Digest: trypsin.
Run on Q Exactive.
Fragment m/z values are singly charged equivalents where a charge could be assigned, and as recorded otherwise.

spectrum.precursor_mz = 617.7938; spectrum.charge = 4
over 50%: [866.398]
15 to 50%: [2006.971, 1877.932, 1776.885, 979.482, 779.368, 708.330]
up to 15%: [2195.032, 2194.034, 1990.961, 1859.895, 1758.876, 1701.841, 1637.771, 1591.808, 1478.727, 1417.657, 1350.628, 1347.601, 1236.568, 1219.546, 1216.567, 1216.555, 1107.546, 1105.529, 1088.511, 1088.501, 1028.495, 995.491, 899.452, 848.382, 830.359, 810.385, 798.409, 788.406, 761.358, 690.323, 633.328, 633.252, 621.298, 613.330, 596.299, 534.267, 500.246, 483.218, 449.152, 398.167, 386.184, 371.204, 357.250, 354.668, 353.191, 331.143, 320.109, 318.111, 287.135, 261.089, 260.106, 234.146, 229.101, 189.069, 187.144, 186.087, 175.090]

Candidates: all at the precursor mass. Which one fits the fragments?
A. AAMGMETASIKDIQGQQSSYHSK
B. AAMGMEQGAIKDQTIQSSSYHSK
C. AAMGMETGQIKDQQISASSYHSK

The peptide is AAMGMETGQIKDQQISASSYHSK (C). Matched b and y ions stand at 11 for A, 11 for B and 18 for C.

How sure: 0.99
Assignments:
234.15 y2
371.20 y3
534.27 y4
621.30 y5
708.33 y6
354.67 y6²⁺
779.37 y7
866.40 y8
979.48 y9
1107.55 y10
1350.63 y12
1478.73 y13
1591.81 y14
1776.89 y16
1877.93 y17
2006.97 y18
2195.03 y20
331.14 b4
353.19 y3-H2O
690.32 y6-H2O
761.36 y7-H2O
848.38 y8-H2O
1701.84 y15-H2O
1758.88 y16-H2O
186.09 internal GQ
189.07 internal MG
260.11 internal AMG
261.09 internal ME
287.14 internal TGQ
318.11 internal GME
320.11 internal MGM
449.15 internal MGME
500.25 internal KDQQ